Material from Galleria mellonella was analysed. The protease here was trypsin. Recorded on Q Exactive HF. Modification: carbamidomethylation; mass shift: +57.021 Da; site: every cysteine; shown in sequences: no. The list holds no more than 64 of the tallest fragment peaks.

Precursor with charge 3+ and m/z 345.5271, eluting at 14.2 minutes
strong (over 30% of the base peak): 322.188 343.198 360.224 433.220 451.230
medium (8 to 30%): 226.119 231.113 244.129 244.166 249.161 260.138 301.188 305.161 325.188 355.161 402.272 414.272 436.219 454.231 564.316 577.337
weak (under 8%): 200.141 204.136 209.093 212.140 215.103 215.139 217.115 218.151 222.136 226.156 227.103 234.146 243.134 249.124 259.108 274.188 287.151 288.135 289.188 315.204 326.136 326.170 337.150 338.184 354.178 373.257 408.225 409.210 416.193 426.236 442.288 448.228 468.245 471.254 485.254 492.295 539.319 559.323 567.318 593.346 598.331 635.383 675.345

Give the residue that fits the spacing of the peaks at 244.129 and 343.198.
The gap equals 99.069 and corresponds to valine (V), which has a residue mass of 99.068.

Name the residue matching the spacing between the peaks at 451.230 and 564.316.
Observed 113.086, residue mass 113.084, matched to leucine or isoleucine (L/I).

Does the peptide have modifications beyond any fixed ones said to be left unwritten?
No, there is none to report.

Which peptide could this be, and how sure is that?
KDVQLEFR - 0.98

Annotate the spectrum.
  215.103 DV internal
  215.139 LE-CO internal
  217.115 y3-H2O²⁺
  226.119 y3²⁺
  227.103 b2-NH3
  243.134 LE internal
  244.129 b2
  305.161 y2-NH3
  315.204 a3
  322.188 y2
  325.188 b3-H2O
  326.170 b3-NH3
  343.198 b3
  433.220 y3-H2O
  451.230 y3
  454.231 b4-NH3
  471.254 b4
  564.316 y4
  567.318 b5-NH3
  675.345 y5-NH3

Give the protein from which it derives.
Apolipophorin isoform X1 (LOC113521068, A0A6J1X726), residues 1183 to 1190.

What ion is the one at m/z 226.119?
m/z 226.119 corresponds to y3²⁺, i.e. the last 3 residues (EFR), charge 2+.

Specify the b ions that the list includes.
b2, b3 and b4.

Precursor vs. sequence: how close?
Error in ppm: +3.7 (calculated m/z 345.5258).